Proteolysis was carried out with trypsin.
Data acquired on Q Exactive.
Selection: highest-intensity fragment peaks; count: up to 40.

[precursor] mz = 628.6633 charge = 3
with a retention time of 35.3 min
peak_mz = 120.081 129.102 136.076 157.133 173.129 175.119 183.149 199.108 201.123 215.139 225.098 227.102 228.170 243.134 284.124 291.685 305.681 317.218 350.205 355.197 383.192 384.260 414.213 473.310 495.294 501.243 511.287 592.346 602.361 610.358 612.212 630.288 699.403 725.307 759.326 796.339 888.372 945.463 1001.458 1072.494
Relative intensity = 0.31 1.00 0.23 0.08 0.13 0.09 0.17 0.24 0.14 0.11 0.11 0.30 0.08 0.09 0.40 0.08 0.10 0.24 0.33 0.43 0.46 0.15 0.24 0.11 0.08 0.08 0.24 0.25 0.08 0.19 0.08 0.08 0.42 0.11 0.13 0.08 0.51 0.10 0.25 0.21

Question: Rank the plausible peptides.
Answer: YIHSEEELAIPEGVKVA
ID confidence: 99%

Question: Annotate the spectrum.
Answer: 317.218 = y3 | 473.310 = y5 | 699.403 = y7 | 350.205 = y7^2+ | 414.213 = b3 | 501.243 = b4 | 630.288 = b5 | 759.326 = b6 | 888.372 = b7 | 1001.458 = b8 | 1072.494 = b9 | 284.124 = PEG internal | 383.192 = PEGV internal | 384.260 = GVKV internal | 511.287 = PEGVK internal | 610.358 = PEGVKV internal | 136.076 = imm Y

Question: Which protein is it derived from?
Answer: Ribosomal protein L6 (AA0117_g6418, A0A177DJV1, Alternaria alternata), residues 3 to 19.

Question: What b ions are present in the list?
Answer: b3, b4, b5, b6, b7, b8 and b9.

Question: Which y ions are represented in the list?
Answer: y3, y5 and y7.

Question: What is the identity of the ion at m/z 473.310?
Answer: The signal at m/z 473.310 corresponds to y5, namely the last 5 residues (GVKVA), charge 1+.